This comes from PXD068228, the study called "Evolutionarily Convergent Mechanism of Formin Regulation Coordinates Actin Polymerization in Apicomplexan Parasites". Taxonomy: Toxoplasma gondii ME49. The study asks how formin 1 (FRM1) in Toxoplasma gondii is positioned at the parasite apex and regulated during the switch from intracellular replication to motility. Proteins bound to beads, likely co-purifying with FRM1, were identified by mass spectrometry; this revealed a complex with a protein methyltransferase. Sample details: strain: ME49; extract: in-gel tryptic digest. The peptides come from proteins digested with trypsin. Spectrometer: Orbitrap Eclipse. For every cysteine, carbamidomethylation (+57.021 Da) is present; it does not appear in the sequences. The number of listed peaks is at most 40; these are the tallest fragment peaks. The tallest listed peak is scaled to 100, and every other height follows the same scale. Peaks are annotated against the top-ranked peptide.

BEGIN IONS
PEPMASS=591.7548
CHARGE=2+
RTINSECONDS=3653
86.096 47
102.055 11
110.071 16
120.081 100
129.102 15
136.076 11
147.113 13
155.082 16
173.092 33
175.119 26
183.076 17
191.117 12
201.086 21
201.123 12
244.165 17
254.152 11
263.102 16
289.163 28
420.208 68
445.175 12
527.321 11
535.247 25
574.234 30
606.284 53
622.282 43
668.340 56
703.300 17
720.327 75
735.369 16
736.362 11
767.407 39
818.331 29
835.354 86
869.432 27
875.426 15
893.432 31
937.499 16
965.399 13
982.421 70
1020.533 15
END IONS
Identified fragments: 175.12 [y1 +R] | 289.16 [y2 +N] | 420.21 [y3 +M] | 606.28 [y4 +W] | 720.33 [y5 +N] | 835.35 [y6 +D] | 982.42 [y7 +F] | 201.09 [b2 +EA] | 703.30 [y5-NH3] | 818.33 [y6-NH3] | 965.40 [y7-NH3] | 183.08 [b2-H2O] | 445.18 [b4-H2O] | 102.06 [a1] | 173.09 [a2] | 263.10 [int FD] | 120.08 [imm F]
Leading candidate: EAFDNWMNR - 99%
Mods: none
Formula: C51H71N15O16S
Theoretical neutral mass: 1181.4924 Da
Intensity explained: 57%
From protein: IMC sub-compartment protein ISP3 (ISP3, A0A125YUT6)
Protein positions: 36-44
Species: Toxoplasma gondii
Neutral mass: 1181.495 Da
Residues the ladder does not order: E1-A2
Probably mixed in: LRPGEDVLGTLSDSGTR, 3+, precursor 591.64. Ions: 535.25 [y5] | 622.28 [y6] | 668.34 [b6] | 735.37 [y7] | 767.41 [b7] | 893.43 [y9]